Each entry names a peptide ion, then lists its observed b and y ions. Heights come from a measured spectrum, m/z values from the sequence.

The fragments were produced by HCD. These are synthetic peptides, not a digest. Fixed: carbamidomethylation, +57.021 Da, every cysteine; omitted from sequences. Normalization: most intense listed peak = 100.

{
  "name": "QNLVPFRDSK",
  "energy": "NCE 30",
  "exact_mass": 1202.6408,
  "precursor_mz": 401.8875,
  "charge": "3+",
  "peaks": [[848.462,4.0,"y7"],[749.394,52.0,"y6"],[652.341,22.0,"y5"],[529.275,6.0,"b9 2+"],[505.273,6.0,"y4"],[481.277,1.0,"y8 2+"],[424.735,10.0,"y7 2+"],[375.201,100.0,"y6 2+"],[356.193,2.0,"b3"],[243.109,3.0,"b2"],[234.145,53.0,"y2"],[147.113,12.0,"y1"]]
}

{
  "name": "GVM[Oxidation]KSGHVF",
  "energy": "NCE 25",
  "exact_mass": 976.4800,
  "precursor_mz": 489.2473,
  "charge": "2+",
  "peaks": [[821.397,35.0,"y7"],[812.408,4.0,"b8"],[713.340,58.0,"b7"],[674.362,25.0,"y6"],[576.281,1.0,"b6"],[546.267,15.0,"y5"],[460.737,5.0,"y8 2+"],[459.235,4.0,"y4"],[432.228,3.0,"b4"],[411.202,55.0,"y7 2+"],[406.708,100.0,"b8 2+"],[357.174,59.0,"b7 2+"],[304.133,17.0,"b3"],[265.155,23.0,"y2"],[166.086,6.0,"y1"],[157.097,19.0,"b2"]]
}

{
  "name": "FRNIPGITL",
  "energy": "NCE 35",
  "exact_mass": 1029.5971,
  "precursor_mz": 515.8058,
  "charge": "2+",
  "peaks": [[899.510,16.5,"b8"],[798.462,78.5,"b7"],[685.378,97.5,"b6"],[628.357,2.5,"b5"],[531.304,43.0,"b4"],[500.308,11.4,"y5"],[450.259,15.2,"b8 2+"],[418.220,21.5,"b3"],[399.735,2.5,"b7 2+"],[343.193,7.6,"b6 2+"],[314.682,1.3,"b5 2+"],[304.177,5.1,"b2"],[233.150,100.0,"y2"],[132.102,30.4,"y1"]]
}

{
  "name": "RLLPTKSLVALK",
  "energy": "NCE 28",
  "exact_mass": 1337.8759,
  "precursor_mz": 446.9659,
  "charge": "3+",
  "peaks": [[1079.693,1.0,"b10"],[956.614,2.0,"y9"],[909.588,2.0,"b8"],[859.561,7.0,"y8"],[796.504,3.0,"b7"],[758.513,21.0,"y7"],[709.472,16.0,"b6"],[630.419,94.0,"y6"],[596.892,8.0,"b11 2+"],[581.377,73.0,"b5"],[543.386,22.0,"y5"],[540.350,11.0,"b10 2+"],[535.353,2.0,"y10 2+"],[504.832,6.0,"b9 2+"],[480.329,3.0,"b4"],[478.811,7.0,"y9 2+"],[455.298,9.0,"b8 2+"],[430.302,24.0,"y4"],[398.756,14.0,"b7 2+"],[383.277,100.0,"b3"],[379.760,12.0,"y7 2+"],[355.240,1.0,"b6 2+"],[331.234,18.0,"y3"],[315.713,2.0,"y6 2+"],[270.192,7.0,"b2"],[260.197,17.0,"y2"],[240.668,3.0,"b4 2+"],[147.113,38.0,"y1"]]
}

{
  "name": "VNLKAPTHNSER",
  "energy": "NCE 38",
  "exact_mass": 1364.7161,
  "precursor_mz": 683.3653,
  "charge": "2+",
  "peaks": [[1152.612,4.0,"y10"],[1039.528,34.0,"y9"],[911.433,70.0,"y8"],[840.396,100.0,"y7"],[743.343,6.0,"y6"],[642.295,7.0,"y5"],[526.335,15.0,"b5"],[520.268,6.0,"y9 2+"],[505.237,6.0,"y4"],[456.220,5.0,"y8 2+"],[420.702,13.0,"y7 2+"],[327.203,6.0,"b3"],[214.119,67.0,"b2"],[175.119,17.0,"y1"]]
}

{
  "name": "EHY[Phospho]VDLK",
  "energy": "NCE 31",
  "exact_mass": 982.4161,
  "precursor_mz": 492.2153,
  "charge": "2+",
  "peaks": [[837.318,5.0,"b6"],[724.234,25.0,"b5"],[717.322,25.0,"y5"],[609.207,2.0,"b4"],[510.138,11.0,"b3"],[474.292,7.0,"y4"],[427.694,17.0,"y6 2+"],[375.224,9.0,"y3"],[267.109,21.0,"b2"],[260.197,100.0,"y2"],[147.113,60.0,"y1"]]
}

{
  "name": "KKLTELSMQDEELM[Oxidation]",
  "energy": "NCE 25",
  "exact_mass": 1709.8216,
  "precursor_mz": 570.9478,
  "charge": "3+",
  "peaks": [[998.381,1.0,"y8"],[931.528,2.0,"b8"],[800.488,5.0,"b7"],[780.308,3.0,"y6"],[773.395,71.0,"b13 2+"],[716.853,63.0,"b12 2+"],[713.456,7.0,"b6"],[652.332,11.0,"b11 2+"],[600.372,4.0,"b5"],[587.810,8.0,"b10 2+"],[530.297,8.0,"b9 2+"],[466.268,6.0,"b8 2+"],[408.180,1.0,"y3"],[400.747,4.0,"b7 2+"],[370.281,2.0,"b3"],[357.231,5.0,"b6 2+"],[279.137,26.0,"y2"],[166.053,100.0,"y1"],[129.102,4.0,"b2 2+"]]
}